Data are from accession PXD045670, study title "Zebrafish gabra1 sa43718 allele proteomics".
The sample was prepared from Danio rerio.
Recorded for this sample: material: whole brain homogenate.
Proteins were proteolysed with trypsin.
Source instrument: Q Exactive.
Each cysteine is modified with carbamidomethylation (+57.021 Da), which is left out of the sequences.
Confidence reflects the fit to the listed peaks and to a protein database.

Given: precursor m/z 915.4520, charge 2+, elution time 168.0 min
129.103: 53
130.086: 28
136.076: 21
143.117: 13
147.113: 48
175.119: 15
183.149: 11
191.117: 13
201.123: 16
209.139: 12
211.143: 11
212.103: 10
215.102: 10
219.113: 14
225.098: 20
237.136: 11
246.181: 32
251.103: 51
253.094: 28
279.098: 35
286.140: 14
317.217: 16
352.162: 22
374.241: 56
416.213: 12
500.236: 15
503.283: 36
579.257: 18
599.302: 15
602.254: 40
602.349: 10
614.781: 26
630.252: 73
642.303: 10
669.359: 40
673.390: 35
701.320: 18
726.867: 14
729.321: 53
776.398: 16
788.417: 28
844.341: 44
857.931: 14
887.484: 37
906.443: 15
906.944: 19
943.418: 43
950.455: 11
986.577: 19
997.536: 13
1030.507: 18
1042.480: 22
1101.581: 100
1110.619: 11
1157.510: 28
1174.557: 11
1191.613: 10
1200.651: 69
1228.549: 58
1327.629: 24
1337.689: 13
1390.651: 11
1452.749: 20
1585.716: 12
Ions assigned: 147.113 is y1 +K, 246.181 is y2 +V, 317.217 is y3 +A, 374.241 is y4 +G, 503.283 is y5 +E, 602.349 is y6 +V, 673.390 is y7 +A, 788.417 is y8 +D, 887.484 is y9 +V, 1101.581 is y11 +DV, 1200.651 is y12 +V, 669.359 is y13^2+ +H, 1452.749 is y14 +D, 726.867 is y14^2+, 776.398 is y15^2+ +V, 857.931 is y16^2+ +Y, 279.098 is b2 +DY, 630.252 is b5 +VDH, 729.321 is b6 +V, 844.341 is b7 +D, 943.418 is b8 +V, 1042.480 is b9 +V, 1157.510 is b10 +D, 579.257 is b10^2+, 1228.549 is b11 +A, 614.781 is b11^2+, 1327.629 is b12 +V, 129.103 is y1-18, 130.086 is y1-17, 251.103 is a2, 602.254 is a5, 906.443 is precursor-18^2+, 906.944 is precursor-17^2+, 209.139 is int. HV-28, 215.102 is int. VD, 225.098 is int. DH-28, 237.136 is int. HV, 253.094 is int. DH, 286.140 is int. VDA, 352.162 is int. VDH, 136.076 is imm(Y)
Rank 1: DYVDHVDVVDAVEGAVK, 99%
Modified residues: none | Theoretical neutral mass: 1828.8843 Da | Error: +2.8 ppm | Share of listed intensity explained: 82% | Neutral mass: 1828.889 Da | Residues whose order the peaks leave open: none